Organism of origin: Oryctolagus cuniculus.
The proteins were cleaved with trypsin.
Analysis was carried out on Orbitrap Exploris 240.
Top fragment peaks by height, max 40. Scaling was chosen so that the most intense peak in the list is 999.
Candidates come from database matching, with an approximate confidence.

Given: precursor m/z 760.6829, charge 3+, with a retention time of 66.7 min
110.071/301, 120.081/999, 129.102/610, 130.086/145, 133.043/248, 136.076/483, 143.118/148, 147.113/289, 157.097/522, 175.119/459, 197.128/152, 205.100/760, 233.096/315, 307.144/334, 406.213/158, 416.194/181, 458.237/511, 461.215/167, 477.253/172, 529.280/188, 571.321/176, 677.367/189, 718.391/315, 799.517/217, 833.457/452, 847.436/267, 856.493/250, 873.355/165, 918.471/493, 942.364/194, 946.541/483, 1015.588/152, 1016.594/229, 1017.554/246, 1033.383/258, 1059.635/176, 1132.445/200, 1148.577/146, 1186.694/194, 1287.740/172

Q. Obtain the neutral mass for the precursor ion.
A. Neutral mass = 3 × (m/z − 1.00728) = 2279.027 Da.

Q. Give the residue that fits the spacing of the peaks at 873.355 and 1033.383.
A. Difference 160.028, in line with cysteine (C) with carbamidomethylation (residue mass 160.031).

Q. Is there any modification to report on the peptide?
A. Yes, this peptide has carbamidomethylation on C3 and carbamidomethylation on C8.

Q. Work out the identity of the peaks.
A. 175.119 -> y1 +R, 458.237 -> y4 +PAD, 571.321 -> y5 +I, 718.391 -> y6 +F, 847.436 -> y7 +E, 918.471 -> y8 +A, 1148.577 -> y10 +MV, 873.355 -> b7, 1033.383 -> b8 +C[Carbamidomethyl], 1132.445 -> b9 +V, 110.071 -> Imm-H, 120.081 -> Imm-F, 133.043 -> Imm-C(cam)

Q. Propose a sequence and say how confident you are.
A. VHC[Carbamidomethyl]FEEAC[Carbamidomethyl]VMVAEFIPADR (0.99)
Probable co-eluting peptide: FGANAILGVSLAVC[Carbamidomethyl]K (2+, m/z 760.42): 147.113 -> y1, 307.144 -> y2, 406.213 -> y3, 461.215 -> b5, 477.253 -> y4, 677.367 -> y6, 833.457 -> y8, 946.541 -> y9